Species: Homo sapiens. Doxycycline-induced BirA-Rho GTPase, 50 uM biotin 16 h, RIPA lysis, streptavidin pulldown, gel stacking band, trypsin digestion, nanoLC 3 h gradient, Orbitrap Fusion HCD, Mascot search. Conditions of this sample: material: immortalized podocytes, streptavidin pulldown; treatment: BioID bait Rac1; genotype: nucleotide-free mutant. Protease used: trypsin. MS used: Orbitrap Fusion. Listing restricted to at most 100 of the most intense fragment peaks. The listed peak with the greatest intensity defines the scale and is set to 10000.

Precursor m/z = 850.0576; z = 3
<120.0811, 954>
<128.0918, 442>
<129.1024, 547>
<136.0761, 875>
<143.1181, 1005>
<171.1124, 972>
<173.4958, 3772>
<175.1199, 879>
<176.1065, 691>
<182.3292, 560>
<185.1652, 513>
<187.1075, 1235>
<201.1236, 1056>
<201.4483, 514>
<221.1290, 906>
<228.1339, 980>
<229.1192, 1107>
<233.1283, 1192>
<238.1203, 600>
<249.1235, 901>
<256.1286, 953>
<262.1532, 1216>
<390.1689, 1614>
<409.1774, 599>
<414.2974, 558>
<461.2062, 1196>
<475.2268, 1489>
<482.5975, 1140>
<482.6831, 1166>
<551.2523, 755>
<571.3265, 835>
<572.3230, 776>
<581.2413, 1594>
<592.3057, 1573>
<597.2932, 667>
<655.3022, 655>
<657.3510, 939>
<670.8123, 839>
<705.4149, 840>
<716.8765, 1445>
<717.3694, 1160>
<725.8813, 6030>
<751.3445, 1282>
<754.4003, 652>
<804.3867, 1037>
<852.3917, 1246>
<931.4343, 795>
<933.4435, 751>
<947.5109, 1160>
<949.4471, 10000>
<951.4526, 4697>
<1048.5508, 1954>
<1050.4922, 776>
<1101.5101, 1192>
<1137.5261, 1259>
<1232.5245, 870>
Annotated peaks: 120.0811 -> immonium F, 136.0761 -> immonium Y, 143.1181 -> internal GI-CO, 171.1124 -> internal GI, 175.1199 -> y1, 201.1236 -> a2, 229.1192 -> b2, 238.1203 -> internal PTG-H2O, 256.1286 -> internal PTG, 390.1689 -> internal PYE, 461.2062 -> internal PYEA, 475.2268 -> y9^2, 581.2413 -> y5, 657.3510 -> b5, 670.8123 -> b10^2, 751.3445 -> y7, 804.3867 -> b6, 852.3917 -> y8, 931.4343 -> y9-H2O, 933.4435 -> b7-H2O, 949.4471 -> y9, 951.4526 -> b7, 1050.4922 -> y10, 1137.5261 -> y11
Putative peptide: DILK(cm)EM(ox)FPYEASTPTGISASC(cm)R
How sure: 70%
Could also be: something unlisted, 30%
Observed mass: 2547.151 Da